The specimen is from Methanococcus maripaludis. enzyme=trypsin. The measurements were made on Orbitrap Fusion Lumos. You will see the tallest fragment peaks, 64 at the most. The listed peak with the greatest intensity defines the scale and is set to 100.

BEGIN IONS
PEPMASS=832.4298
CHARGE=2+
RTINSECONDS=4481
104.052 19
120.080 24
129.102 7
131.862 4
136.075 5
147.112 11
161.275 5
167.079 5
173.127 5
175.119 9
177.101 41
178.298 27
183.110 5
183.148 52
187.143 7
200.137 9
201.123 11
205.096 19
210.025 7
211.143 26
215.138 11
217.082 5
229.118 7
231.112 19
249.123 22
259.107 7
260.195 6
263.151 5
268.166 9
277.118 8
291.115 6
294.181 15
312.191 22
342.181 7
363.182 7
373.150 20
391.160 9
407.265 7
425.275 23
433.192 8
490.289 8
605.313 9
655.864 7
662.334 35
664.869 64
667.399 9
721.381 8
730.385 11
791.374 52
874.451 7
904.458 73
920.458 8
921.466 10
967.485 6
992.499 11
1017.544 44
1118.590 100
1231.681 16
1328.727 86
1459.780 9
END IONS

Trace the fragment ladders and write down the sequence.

The precursor sits at m/z 832.4298 with charge 2+, so the neutral mass is 1662.845 Da.

y fragments, read from the C-terminus, starting with one water and one proton (19.018):
y1 147.112: +128.094 = K
y2 260.195: +113.083 = L/I
y4 490.289: +230.094 = a gap that fits E + T, or M + V (order open)
y5 605.313: +115.024 = D
y6 662.334: +57.021 = G
y7 791.374: +129.040 = E
y8 904.458: +113.084 = L/I
y9 1017.544: +113.086 = L/I
y10 1118.590: +101.046 = T
y11 1231.681: +113.091 = L/I
y12 1328.727: +97.046 = P
y13 1459.780: +131.053 = M
From the last y ion to the intact peptide (MH+): 204.07 = a gap that fits F + G, or G + M(+15.99) (order open)

b series, N-terminal end first, starting from the mass of a proton (1.007):
b2 205.096: +204.089 = a gap that fits F + G (order open)
b4 433.192: +228.096 = a gap that fits D + L/I, or E + V, or M + P, or N + N (order open)

Result: <204.089>MPLTLLEGD<230.094>LK, incomplete where a mass is shown. I and L are not distinguished.

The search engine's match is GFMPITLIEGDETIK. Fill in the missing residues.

GF accounts for the 204.089 gap (calc. 204.090).
ET accounts for the 230.094 gap (calc. 230.090).
Its calculated mass is 1662.854 Da, and the precursor gives 1662.845.

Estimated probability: 99%
Peak annotations: Imm-M (104.052) | Imm-F (120.080) | y1-H2O (129.102) | y1 (147.112) | a2 (177.101) | internal PI-CO (183.148) | internal IT-CO (187.143) | b2 (205.096) | internal PI (211.143) | internal IT (215.138) | y2 (260.195) | internal PIT-H2O (294.181) | internal PIT (312.191) | internal MPI (342.181) | internal PITL (425.275) | b4 (433.192) | y4 (490.289) | y5 (605.313) | y12-H2O^2+ (655.864) | y6 (662.334) | y12^2+ (664.869) | internal PITLIE (667.399) | y13-H2O^2+ (721.381) | y13^2+ (730.385) | y7 (791.374) | y8 (904.458) | y9 (1017.544) | y10 (1118.590) | y11 (1231.681) | y12 (1328.727) | y13 (1459.780)